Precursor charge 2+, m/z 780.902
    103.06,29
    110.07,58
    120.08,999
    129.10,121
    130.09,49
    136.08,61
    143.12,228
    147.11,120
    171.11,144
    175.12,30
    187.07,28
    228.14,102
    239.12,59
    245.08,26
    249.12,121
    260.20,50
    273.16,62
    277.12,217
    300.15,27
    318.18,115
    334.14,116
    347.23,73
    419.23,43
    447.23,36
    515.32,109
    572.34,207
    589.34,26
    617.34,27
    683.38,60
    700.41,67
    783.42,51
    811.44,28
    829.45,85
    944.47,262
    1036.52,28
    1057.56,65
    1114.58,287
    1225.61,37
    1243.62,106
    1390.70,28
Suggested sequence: GLFEGIDEQGPASIK [firm]
Chemical formula: C69H109N17O24 | Share of listed intensity explained: 89% | Bond coverage: 12 of 14 | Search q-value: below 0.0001 | Taxon: Candida albicans | Stretches of unproven order: G1-L2, P11-A12
Annotated peaks:
    103.06,29 = ?
    110.07,58 = ?
    120.08,999 = imm. F
    129.10,121 = y1-H2O
    130.09,49 = y1-NH3
    136.08,61 = ?
    143.12,228 = a2
    147.11,120 = y1
    171.11,144 = b2
    175.12,30 = ?
    187.07,28 = internal-EG
    228.14,102 = ?
    239.12,59 = ?
    245.08,26 = internal-DE
    249.12,121 = internal-FE-CO
    260.20,50 = y2
    273.16,62 = ?
    277.12,217 = internal-FE
    300.15,27 = internal-EGI
    318.18,115 = b3
    334.14,116 = internal-FEG
    347.23,73 = y3
    419.23,43 = a4
    447.23,36 = b4
    515.32,109 = y5
    572.34,207 = y6
    589.34,26 = a6
    617.34,27 = b6
    683.38,60 = y7-NH3
    700.41,67 = y7
    783.42,51 = ?
    811.44,28 = y8-H2O
    829.45,85 = y8
    944.47,262 = y9
    1036.52,28 = ?
    1057.56,65 = y10
    1114.58,287 = y11
    1225.61,37 = y12-H2O
    1243.62,106 = y12
    1390.70,28 = y13

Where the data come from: Origin (species): Candida albicans. Recorded for this sample: material: isolated mitochondria; extract: FASP trypsin digest. Digest: trypsin. The spectra come from LTQ Orbitrap Elite, and fragmentation was by HCD.